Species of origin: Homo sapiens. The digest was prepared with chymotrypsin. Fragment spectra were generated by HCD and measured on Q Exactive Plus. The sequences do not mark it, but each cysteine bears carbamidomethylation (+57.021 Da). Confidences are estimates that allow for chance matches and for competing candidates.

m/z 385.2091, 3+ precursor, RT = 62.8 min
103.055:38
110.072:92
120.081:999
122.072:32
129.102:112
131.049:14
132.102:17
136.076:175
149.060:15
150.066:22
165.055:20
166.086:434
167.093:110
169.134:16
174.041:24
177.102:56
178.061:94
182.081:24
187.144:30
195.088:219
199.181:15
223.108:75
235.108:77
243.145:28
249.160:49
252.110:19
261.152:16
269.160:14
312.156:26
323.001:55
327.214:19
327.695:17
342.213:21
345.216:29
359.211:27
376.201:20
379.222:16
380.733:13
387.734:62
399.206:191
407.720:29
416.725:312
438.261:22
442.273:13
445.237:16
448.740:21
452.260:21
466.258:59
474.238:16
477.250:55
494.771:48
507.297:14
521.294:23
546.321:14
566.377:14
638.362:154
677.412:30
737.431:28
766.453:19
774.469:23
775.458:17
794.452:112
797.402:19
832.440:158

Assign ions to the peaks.
166.086 = y1, 223.108 = y2, 195.088 = b2, 252.110 = b3, 521.294 = b5, 261.152 = b5^2, 359.211 = b7^2, 832.440 = b8, 416.725 = b8^2, 466.258 = b9^2, 494.771 = b10^2, 407.720 = b8-H2O^2, 167.093 = a2, 312.156 = internal PVD, 327.214 = internal GLR, 110.072 = immonium H, 120.081 = immonium F

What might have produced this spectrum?
- GHGLRPVDVGF: almost certain

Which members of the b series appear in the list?
b2, b3, b5, b7, b8, b9 and b10.

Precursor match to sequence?
Theory gives m/z 385.2086; the error is then +1.3 ppm.

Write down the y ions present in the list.
y1 and y2.

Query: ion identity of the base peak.
The signal at m/z 120.081 corresponds to immonium F, namely the immonium ion of phenylalanine.